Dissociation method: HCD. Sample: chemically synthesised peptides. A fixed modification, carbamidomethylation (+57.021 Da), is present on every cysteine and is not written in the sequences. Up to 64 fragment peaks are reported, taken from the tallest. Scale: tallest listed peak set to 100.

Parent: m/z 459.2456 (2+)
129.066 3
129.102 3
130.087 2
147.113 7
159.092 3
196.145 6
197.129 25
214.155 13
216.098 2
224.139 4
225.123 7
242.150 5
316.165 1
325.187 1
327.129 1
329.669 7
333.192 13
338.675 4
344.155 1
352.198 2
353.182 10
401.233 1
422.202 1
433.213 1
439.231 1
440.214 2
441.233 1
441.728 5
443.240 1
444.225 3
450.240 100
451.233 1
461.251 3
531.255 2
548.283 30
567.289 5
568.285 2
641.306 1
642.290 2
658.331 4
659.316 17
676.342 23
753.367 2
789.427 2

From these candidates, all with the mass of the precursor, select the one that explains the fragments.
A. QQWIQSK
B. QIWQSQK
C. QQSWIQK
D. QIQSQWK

The answer is D.

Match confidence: firm, 99%
Assigned peaks: 147.113 y1, 333.192 y2, 461.251 y3, 548.283 y4, 676.342 y5, 338.675 y5++, 789.427 y6, 242.150 b2, 129.102 y1-H2O, 130.087 y1-NH3, 316.165 y2-NH3, 443.240 y3-H2O, 444.225 y3-NH3, 531.255 y4-NH3, 658.331 y5-H2O, 659.316 y5-NH3, 329.669 y5-H2O++, 224.139 b2-H2O, 225.123 b2-NH3, 352.198 b3-H2O, 353.182 b3-NH3, 439.231 b4-H2O, 440.214 b4-NH3, 567.289 b5-H2O, 753.367 b6-H2O, 214.155 a2, 450.240 parent-H2O++, 216.098 internal QS, 344.155 internal QSQ, 159.092 imm(W)